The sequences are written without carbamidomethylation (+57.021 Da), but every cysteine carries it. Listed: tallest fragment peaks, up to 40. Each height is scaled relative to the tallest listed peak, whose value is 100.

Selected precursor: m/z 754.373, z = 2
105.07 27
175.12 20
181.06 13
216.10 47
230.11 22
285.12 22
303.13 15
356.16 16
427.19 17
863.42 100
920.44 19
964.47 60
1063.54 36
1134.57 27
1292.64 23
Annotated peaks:
  175.12 y1 +R
  863.42 y9
  964.47 y10 +T
  1063.54 y11 +V
  1134.57 y12 +A
  1292.64 y14 +SA
  216.10 b2 +SQ
  303.13 b3 +S
  285.12 b3-H2O
  356.16 b4-H2O
  427.19 b5-H2O
  230.11 internal SAA
Suggested sequence: SQSAAVTPSSTASSAR (fairly confident)
Modified residues: none
Monoisotopic mass: 1506.7274 Da
Intensity explained: 87%
Backbone bonds with an ion: 7 of 15
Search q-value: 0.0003
Source protein: ADRM1 26S proteasome ubiquitin receptor (ADRM1, F7DTG1)
Location: 172-187
Precursor neutral mass: 1506.731 Da
Residues the ladder does not order: S1-Q2, P8-A15

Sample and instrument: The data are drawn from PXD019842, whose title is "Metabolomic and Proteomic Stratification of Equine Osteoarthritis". The sample derives from Equus caballus. Recorded for this sample: material: synovial fluid; extract: ProteoMiner depleted. Digestion of the proteins employed trypsin. Measurements were performed with Q Exactive as the instrument.